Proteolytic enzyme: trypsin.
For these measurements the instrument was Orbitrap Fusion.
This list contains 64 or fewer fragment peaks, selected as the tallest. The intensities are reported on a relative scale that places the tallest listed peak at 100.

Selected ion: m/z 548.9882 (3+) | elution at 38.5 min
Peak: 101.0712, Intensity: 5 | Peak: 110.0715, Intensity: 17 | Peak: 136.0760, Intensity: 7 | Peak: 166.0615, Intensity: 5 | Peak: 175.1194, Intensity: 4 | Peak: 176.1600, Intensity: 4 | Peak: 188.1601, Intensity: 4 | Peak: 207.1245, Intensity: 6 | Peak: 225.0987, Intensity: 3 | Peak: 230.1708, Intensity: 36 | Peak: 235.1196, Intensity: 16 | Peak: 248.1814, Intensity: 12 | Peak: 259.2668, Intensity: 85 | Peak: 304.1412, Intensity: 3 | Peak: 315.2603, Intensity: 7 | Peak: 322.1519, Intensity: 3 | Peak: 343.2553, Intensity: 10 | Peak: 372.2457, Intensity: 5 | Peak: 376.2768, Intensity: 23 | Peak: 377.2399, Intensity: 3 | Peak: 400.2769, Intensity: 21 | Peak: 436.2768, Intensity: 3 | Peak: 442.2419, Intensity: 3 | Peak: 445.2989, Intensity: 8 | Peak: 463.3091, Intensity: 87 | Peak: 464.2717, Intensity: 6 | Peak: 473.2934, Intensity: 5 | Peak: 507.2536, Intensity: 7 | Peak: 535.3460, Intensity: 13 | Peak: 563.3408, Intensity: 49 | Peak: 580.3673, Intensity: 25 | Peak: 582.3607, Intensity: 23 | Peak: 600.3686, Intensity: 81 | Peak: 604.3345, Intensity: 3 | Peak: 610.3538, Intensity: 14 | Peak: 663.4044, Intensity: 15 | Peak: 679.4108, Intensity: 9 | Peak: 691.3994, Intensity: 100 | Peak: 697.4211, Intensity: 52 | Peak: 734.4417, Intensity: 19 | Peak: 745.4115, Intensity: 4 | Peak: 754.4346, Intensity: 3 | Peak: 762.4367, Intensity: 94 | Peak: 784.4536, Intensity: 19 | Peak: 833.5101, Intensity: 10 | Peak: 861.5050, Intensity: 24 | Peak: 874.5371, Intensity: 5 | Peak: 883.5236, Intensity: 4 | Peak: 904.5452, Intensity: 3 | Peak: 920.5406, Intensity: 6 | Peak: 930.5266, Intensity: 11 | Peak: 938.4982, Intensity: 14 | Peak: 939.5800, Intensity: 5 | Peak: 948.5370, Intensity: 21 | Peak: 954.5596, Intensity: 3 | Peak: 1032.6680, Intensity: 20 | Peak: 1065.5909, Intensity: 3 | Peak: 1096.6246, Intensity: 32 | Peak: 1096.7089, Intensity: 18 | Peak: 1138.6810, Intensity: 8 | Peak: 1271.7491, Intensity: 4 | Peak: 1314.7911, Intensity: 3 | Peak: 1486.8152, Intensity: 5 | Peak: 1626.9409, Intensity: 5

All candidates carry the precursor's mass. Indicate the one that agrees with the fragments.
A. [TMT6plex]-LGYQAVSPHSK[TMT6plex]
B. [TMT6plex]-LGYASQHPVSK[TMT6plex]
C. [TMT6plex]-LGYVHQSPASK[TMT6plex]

Answer: A, [TMT6plex]-LGYQAVSPHSK[TMT6plex]. The counts of b and y ions that match are 14 for A, 5 for B and 6 for C.

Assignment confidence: very strong
Interpreted peaks: 101.0712: imm Q, 110.0715: imm H, 136.0760: imm Y, 207.1245: int(PH-CO), 225.0987: int(HS), 230.1708: whole tag, 235.1196: int(PH), 304.1412: int(SPH-H2O), 315.2603: a1, 322.1519: int(SPH), 343.2553: b1, 376.2768: y1, 400.2769: b2, 445.2989: y2-H2O, 463.3091: y2, 535.3460: a3, 563.3408: b3, 582.3607: y3-H2O, 600.3686: y3, 663.4044: a4, 679.4108: y4-H2O, 691.3994: b4, 697.4211: y4, 734.4417: a5, 745.4115: b5-NH3, 762.4367: b5, 784.4536: y5, 833.5101: a6, 861.5050: b6, 883.5236: y6, 920.5406: a7, 930.5266: b7-H2O, 948.5370: b7, 954.5596: y7, 1065.5909: y8-NH3